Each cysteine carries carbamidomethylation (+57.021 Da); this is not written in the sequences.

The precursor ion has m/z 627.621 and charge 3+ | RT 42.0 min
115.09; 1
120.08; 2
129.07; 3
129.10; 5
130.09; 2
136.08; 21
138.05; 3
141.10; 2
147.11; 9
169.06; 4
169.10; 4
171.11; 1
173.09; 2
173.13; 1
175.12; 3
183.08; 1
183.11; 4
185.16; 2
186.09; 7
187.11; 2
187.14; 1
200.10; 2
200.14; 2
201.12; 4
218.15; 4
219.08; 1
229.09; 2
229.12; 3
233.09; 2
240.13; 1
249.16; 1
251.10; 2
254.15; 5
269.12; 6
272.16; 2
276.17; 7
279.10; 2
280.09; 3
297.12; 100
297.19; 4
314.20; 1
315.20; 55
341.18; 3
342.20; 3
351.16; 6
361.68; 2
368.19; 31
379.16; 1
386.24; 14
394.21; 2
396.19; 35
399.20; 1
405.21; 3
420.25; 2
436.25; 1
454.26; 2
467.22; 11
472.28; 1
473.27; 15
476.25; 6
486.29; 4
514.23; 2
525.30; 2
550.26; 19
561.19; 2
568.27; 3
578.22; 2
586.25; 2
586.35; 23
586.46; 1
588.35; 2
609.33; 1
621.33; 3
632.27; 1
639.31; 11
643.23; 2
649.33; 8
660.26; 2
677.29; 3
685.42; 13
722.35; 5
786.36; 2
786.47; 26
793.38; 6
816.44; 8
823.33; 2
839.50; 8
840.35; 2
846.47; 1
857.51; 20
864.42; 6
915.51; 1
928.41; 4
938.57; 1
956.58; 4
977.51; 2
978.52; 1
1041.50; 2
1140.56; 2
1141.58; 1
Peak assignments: y_1 +R = 175.12, y_2 +T = 276.17, y_3 +E = 405.21, y_4 +A = 476.25, y_5 +Y = 639.31, y_8 +AAM[Oxidation] = 928.41, y_9 +L = 1041.50, b_2 +YD = 279.10, b_5 +ANN = 578.22, b_6 +V = 677.29, b_7 +Y = 840.35, y_7-CH4SO = 793.38, y_8-CH4SO = 864.42, y_9-CH4SO = 977.51, b_5-NH3 = 561.19, b_6-NH3 = 660.26, b_7-NH3 = 823.33, a_2 = 251.10, imm Y = 136.08
Leading candidate: YDANNVYLAAM[Oxidation]YAETR, 0.90
Calculated mass: 1879.8411 Da; Share of listed intensity explained: 14%; Cleavages seen: 10 of 15; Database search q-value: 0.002; Precursor neutral mass: 1879.841 Da; Stretches of unproven order: Y1-D2, A3-N5, A9-M11

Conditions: Proteolytic enzyme: trypsin. These are HCD spectra acquired on Q Exactive.